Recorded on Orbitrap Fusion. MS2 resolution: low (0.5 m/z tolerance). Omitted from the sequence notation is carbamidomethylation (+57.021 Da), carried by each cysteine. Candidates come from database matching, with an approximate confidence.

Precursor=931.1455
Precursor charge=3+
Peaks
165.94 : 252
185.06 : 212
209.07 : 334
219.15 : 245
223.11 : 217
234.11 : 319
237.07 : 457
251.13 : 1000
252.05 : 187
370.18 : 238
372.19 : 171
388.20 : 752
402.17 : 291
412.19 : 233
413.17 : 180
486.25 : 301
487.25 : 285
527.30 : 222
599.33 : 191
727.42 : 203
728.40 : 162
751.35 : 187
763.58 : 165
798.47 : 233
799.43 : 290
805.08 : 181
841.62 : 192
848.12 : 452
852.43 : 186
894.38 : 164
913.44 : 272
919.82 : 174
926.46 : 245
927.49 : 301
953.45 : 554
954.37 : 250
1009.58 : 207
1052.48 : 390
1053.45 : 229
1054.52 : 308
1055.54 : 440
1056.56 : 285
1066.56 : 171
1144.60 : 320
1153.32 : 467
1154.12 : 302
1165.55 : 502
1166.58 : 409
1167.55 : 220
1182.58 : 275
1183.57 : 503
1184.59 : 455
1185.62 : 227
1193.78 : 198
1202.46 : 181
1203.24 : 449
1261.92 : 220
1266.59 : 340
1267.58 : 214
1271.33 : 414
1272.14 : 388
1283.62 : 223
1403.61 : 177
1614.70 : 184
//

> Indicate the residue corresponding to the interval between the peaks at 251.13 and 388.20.
Gap: 137.07 | Match: histidine (H) | Residue mass: 137.06

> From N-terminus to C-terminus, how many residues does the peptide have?
A total of 25 residues.

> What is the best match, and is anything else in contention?
#1 LHHVSSLAWLDEHTLVTTSHDASVK(+8.01)	confident, 99%

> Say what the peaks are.
ion	m/z
a2	223.11
b2	251.13
b3-H2O	370.18
b3	388.20
y4	412.19
y5	527.30
y7	751.35
b13++	763.58
b14-H2O++	805.08
y23+++	848.12
y8	852.43
b16++	919.82
y9	953.45
y9 isotope	954.37
y18++	1009.58
y10	1052.48
y10 isotope	1053.45
b19-H2O++	1055.54
b10	1144.60
y21++	1153.32
y11	1165.55
y11 isotope	1166.58
y22-H2O++	1193.78
y22++	1202.46
y12	1266.59
y12 isotope	1267.58
y23++	1271.33
y13	1403.61

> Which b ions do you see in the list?
b2, b3, b10, b13 and b16.

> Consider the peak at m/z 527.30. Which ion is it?
The peak at m/z 527.30 comes from y5, that is, the last 5 residues (DASVK), charge 1+.

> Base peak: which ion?
The signal at m/z 251.13 corresponds to b2, namely the first 2 residues (LH), charge 1+.